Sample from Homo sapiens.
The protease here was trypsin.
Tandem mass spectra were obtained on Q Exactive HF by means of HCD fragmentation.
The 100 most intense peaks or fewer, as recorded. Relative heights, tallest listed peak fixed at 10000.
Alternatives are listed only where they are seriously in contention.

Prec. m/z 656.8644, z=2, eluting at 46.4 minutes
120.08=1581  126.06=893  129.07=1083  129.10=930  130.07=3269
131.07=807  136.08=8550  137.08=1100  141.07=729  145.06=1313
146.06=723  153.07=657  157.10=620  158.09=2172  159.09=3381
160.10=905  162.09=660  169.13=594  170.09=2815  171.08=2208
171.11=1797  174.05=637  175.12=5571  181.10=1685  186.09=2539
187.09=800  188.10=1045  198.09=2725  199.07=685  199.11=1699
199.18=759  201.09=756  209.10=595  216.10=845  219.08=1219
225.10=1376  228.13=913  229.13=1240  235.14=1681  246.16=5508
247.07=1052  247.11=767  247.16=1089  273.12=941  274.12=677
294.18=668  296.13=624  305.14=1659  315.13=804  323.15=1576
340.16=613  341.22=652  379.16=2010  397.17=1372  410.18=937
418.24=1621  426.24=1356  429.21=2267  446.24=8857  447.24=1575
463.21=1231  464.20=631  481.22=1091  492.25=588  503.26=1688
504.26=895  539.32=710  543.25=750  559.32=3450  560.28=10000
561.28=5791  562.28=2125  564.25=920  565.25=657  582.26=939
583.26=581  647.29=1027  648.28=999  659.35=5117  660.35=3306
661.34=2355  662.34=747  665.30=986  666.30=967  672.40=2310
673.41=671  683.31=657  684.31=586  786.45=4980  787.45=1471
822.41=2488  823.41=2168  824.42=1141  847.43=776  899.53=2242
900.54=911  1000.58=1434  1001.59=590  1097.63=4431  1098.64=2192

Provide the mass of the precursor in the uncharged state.
The expression (m/z − 1.00728) × 2 evaluates to 1311.714 Da.

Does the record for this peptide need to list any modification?
No, there is none to report.

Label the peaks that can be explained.
y1-NH3 at 158.09 | y1 at 175.12 | a2 at 188.10 | b2-H2O at 198.09 | b2-NH3 at 199.07 | b2 at 216.10 | internal LNL at 341.22 | b4-NH3 at 397.17 | internal PTLN at 426.24 | y4-NH3 at 429.21 | y4 at 446.24 | y4 iso1 at 447.24 | internal PTLNL at 539.32 | y5 at 559.32 | y6 at 672.40 | y6 iso1 at 673.41 | y7 at 786.45 | y7 iso1 at 787.45 | y8 at 899.53 | y8 iso1 at 900.54 | y9 at 1000.58 | y9 iso1 at 1001.59 | y10 at 1097.63 | y10 iso1 at 1098.64

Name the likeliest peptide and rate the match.
QSPTLNLLPSSR
Reliability: confident

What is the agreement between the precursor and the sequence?
The error is -0.3 ppm relative to the theoretical m/z of 656.8646.

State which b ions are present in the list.
b2.